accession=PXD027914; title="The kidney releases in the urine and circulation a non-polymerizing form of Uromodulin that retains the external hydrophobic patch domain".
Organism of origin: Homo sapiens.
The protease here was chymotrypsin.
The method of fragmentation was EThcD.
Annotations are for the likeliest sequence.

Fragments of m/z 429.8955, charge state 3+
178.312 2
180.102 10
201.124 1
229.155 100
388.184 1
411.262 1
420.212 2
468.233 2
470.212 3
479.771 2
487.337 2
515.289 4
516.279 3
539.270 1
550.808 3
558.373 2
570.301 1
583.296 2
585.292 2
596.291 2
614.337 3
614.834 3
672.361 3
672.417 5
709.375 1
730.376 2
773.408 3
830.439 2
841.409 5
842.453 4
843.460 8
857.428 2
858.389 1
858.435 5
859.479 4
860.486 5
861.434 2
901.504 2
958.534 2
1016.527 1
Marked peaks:
ion	m/z
z6	672.361
z7 +T	773.408
z8 +K	901.504
z9 +D	1016.527
c4	388.184
c5 +K	516.279
c8 +TNV	830.439
c9 +K	958.534
c9(2+)	479.771
c10(2+) +A	515.289
c11(2+) +A	550.808
Sequences that fit: {"SPADKTNVKAAW": "90%"}
Modified residues: none; Elemental formula: C57H90N16O18; Precursor error: +2.1 ppm; Matched intensity: 13%; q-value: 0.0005; Protein: Hemoglobin subunit alpha (HBA1, P69905); Residues: 4-15; Protein's organism: Homo sapiens; Observed mass: 1286.665 Da; Stretches of unproven order: S1-A3, N7-V8